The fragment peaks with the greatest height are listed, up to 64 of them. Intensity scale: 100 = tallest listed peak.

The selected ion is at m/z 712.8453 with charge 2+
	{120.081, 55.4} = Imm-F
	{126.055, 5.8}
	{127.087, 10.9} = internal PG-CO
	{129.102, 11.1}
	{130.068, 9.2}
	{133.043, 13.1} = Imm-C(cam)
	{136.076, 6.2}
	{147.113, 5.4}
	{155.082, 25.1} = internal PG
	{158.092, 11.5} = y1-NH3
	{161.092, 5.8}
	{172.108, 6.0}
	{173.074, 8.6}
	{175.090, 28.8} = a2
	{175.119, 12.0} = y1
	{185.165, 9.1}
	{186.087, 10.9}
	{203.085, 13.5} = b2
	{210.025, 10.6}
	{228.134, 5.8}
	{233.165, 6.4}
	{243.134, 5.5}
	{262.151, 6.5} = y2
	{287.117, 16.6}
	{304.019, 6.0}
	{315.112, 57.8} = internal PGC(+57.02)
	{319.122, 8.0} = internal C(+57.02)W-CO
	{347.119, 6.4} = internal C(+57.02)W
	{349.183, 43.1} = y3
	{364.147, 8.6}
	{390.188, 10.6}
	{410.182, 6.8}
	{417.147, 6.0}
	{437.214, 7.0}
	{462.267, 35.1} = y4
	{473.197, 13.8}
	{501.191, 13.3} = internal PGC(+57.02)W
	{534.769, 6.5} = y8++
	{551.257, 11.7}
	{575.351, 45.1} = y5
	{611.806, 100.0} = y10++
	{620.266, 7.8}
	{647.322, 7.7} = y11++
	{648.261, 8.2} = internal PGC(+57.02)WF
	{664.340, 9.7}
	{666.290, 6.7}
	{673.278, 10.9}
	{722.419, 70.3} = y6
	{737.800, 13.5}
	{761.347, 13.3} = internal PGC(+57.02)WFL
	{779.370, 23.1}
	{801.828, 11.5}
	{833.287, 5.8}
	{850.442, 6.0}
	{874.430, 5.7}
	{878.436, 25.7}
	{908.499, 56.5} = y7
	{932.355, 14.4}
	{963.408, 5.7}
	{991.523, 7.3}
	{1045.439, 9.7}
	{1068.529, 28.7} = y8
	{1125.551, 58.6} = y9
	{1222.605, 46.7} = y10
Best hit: MAPGC(+57.02)WFLISSR - secure, 99%
Mods: carbamidomethylation on C5 | Chemical formula: C64H97N17O16S2 | Calculated mass: 1423.6741 Da | Backbone bonds with an ion: 11 of 11 | From protein: NACHT, LRR and PYD domains-containing protein 11 (NLRP11, P59045) | Protein's organism: Homo sapiens | Neutral mass: 1423.676 Da | Order not shown by the fragments: none

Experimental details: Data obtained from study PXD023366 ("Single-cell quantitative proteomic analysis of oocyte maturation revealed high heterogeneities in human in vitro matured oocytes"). The origin of the sample is Homo sapiens. Sample details: material: oocyte (single cell); time: metaphase II; treatment: in vitro maturation. Peptides were generated by digestion with trypsin. The fragmentation method was HCD, and the measurements were made on Q Exactive HF.